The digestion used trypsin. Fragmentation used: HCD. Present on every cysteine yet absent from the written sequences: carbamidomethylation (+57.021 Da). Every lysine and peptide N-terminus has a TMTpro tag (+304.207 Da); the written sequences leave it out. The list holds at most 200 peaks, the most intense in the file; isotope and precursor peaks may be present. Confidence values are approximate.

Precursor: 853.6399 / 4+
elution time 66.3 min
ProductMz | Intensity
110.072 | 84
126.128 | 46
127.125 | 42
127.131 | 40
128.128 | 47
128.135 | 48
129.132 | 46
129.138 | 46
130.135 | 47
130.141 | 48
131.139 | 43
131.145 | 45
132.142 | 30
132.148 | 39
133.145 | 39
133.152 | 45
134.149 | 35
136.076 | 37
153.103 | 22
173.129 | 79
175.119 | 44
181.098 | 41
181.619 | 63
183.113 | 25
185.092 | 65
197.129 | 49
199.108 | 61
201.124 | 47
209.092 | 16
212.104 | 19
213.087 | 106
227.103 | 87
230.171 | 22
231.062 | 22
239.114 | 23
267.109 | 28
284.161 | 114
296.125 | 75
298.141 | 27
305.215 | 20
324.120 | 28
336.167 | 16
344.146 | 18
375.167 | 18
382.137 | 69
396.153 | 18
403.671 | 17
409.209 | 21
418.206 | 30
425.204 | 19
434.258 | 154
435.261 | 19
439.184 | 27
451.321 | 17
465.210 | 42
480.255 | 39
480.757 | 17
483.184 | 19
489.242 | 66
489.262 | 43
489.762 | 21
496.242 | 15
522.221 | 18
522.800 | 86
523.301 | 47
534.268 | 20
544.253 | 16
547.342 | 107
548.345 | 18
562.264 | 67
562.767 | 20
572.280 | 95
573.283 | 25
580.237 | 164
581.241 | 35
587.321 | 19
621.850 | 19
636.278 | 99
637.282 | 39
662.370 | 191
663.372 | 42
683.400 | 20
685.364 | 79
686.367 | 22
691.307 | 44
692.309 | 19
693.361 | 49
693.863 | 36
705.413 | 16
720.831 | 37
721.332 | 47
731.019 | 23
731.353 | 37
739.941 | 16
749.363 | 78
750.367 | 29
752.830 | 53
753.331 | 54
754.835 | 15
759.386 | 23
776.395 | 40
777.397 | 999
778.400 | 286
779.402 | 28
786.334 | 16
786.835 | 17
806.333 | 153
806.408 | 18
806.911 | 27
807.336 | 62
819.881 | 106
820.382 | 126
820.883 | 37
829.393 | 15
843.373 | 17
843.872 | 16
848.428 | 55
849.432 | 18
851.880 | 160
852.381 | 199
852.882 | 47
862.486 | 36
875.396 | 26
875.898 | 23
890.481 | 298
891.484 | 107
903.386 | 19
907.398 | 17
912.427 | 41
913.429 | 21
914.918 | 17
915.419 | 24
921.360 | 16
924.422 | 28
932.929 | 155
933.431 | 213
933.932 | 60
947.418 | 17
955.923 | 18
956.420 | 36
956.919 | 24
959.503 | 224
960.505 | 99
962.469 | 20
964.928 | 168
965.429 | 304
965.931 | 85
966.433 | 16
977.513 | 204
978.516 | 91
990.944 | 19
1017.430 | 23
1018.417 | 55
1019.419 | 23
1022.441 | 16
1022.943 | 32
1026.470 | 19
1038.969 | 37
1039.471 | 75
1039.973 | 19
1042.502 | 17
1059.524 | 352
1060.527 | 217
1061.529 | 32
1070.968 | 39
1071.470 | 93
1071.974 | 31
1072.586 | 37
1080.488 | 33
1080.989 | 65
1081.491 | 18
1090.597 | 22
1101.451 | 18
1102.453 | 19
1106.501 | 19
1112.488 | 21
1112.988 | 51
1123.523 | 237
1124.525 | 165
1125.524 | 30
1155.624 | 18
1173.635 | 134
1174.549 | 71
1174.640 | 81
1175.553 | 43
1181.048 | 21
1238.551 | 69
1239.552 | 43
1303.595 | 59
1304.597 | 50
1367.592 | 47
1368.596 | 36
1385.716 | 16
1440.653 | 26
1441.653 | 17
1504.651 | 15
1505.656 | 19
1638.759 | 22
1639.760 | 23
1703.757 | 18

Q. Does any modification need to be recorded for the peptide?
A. Yes. To be listed: phosphorylation on T8 and oxidation on M22.

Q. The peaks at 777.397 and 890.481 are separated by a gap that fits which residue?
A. Gap of 113.084 observed, consistent with residue mass 113.084 for leucine or isoleucine (L/I).

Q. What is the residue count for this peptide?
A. It contains 26 residues.

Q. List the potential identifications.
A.
1) ELDDISLT[+79.9663]PDPEPTHEDPNYLM[+15.9949]ANER (high)

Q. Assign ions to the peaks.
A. immonium H at 110.072; reporter at 126.128; reporter at 127.125; reporter at 127.131; reporter at 128.128; reporter at 128.135; reporter at 129.132; reporter at 129.138; reporter at 130.135; reporter at 130.141; reporter at 131.139; reporter at 131.145; reporter at 132.142; reporter at 132.148; reporter at 133.145; reporter at 133.152; reporter at 134.149; immonium Y at 136.076; internal-IS-CO at 173.129; y1 at 175.119; internal-PT-H2O at 181.098; internal-IS-H2O at 183.113; internal-PD-CO at 185.092; internal-PT at 199.108; internal-IS at 201.124; internal-PE-H2O at 209.092; internal-PN at 212.104; internal-PD at 213.087; internal-PE at 227.103; internal-DD at 231.062; internal-TH at 239.114; internal-HE at 267.109; cleaved tag at 305.215; internal-PTH at 336.167; internal-LDD at 344.146; internal-PNY at 375.167; internal-SLT[+79.9663] at 382.137; y3 at 418.206; internal-PEPT at 425.204; b1 at 434.258; b1 M+1 at 435.261; internal-PDPE at 439.184; internal-EPTH at 465.210; internal-THED at 483.184; y4 at 489.242; b2 at 547.342; b2 M+1 at 548.345; y9^2 at 562.264; y9^2 M+1 at 562.767; y5-CH4SO at 572.280; y5-CH4SO M+1 at 573.283; internal-PTHED at 580.237; internal-PTHED M+1 at 581.241; y5 at 636.278; internal-PDPEPT at 637.282; b3 at 662.370; b3 M+1 at 663.372; y6-CH4SO at 685.364; y6-CH4SO M+1 at 686.367; internal-PEPTHE at 691.307; internal-PEPTHE M+1 at 692.309; y12-CH4SO^2 at 720.831; y12-CH4SO^2 M+1 at 721.332; y6-H2O at 731.353; y6 at 749.363; y6 M+1 at 750.367; y12^2 at 752.830; y12^2 M+1 at 753.331; b4-H2O at 759.386; b4 at 777.397; b4 M+1 at 778.400; b4 M+2 at 779.402; y14-CH4SO^2 at 819.881; y14-CH4SO^2 M+1 at 820.382; y14-CH4SO^2 M+2 at 820.883; y14-NH3^2 at 843.373; y14-NH3^2 M+1 at 843.872; y7-CH4SO at 848.428; y7-CH4SO M+1 at 849.432; y14^2 at 851.880; y14^2 M+1 at 852.381; y14^2 M+2 at 852.882; a5 at 862.486; b5 at 890.481; b5 M+1 at 891.484; y15-H2O^2 at 907.398; y7 at 912.427; y7 M+1 at 913.429; y16-CH4SO^2 at 932.929; y16-CH4SO^2 M+1 at 933.431; y16-CH4SO^2 M+2 at 933.932; y16-H2O^2 at 955.923; y16-NH3^2 at 956.420; y16-NH3^2 M+1 at 956.919; b6-H2O at 959.503; b6-H2O M+1 at 960.505; y8-CH4SO at 962.469; y16^2 at 964.928; y16^2 M+1 at 965.429; y16^2 M+2 at 965.931; y16^2 M+3 at 966.433; b6 at 977.513; b6 M+1 at 978.516; y17^2 at 1022.441; y17^2 M+1 at 1022.943; y8 at 1026.470; y18-CH4SO^2 at 1038.969; y18-CH4SO^2 M+1 at 1039.471; y18-CH4SO^2 M+2 at 1039.973; y9-CH4SO at 1059.524; y9-CH4SO M+1 at 1060.527; y9-CH4SO M+2 at 1061.529; y18^2 at 1070.968; y18^2 M+1 at 1071.470; y18^2 M+2 at 1071.974; b7-H2O at 1072.586; b7 at 1090.597; y9-NH3 at 1106.501; y19-H3PO4^2 at 1112.488; y19-H3PO4^2 M+1 at 1112.988; y9 at 1123.523; y9 M+1 at 1124.525; y9 M+2 at 1125.524; b8-H3PO4 at 1173.635; y10-CH4SO at 1174.549; b8-H3PO4 M+1 at 1174.640; y10-CH4SO M+1 at 1175.553; y10 at 1238.551; y10 M+1 at 1239.552; y11-CH4SO at 1303.595; y11-CH4SO M+1 at 1304.597; y11 at 1367.592; y11 M+1 at 1368.596; b10-H3PO4 at 1385.716; y25-H3PO4^2 at 1440.653; y12 at 1504.651; y12 M+1 at 1505.656; y14-CH4SO at 1638.759; y14-CH4SO M+1 at 1639.760

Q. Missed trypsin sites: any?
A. No missed sites.